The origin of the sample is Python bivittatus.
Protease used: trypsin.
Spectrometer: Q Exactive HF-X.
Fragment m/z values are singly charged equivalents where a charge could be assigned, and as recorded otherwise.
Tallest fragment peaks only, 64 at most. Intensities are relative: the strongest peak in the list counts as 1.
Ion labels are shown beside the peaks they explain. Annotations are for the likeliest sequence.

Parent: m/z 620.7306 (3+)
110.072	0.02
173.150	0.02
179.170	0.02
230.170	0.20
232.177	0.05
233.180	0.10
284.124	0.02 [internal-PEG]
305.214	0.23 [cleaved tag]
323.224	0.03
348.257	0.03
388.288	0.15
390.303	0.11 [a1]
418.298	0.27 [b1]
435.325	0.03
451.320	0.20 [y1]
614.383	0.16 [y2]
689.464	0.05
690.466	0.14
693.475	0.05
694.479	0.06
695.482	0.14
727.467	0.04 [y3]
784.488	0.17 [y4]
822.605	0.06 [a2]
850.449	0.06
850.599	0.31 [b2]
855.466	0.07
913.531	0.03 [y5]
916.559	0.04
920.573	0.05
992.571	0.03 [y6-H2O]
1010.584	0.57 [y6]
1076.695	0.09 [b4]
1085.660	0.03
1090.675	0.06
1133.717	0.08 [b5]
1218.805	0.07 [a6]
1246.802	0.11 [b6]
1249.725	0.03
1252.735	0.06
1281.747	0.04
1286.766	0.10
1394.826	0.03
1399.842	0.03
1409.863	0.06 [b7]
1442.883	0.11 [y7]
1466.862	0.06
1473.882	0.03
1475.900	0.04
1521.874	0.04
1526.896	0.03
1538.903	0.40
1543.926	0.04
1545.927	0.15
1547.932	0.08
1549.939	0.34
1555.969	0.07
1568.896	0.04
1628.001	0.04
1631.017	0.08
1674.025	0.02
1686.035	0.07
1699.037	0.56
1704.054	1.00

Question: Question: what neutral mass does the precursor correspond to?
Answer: Multiplying (m/z − 1.00728) by 3 gives a neutral mass of 1859.170 Da.

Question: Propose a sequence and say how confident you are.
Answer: [TMTpro]-LK[TMTpro]PEGLYK[TMTpro] (confidence 0.99)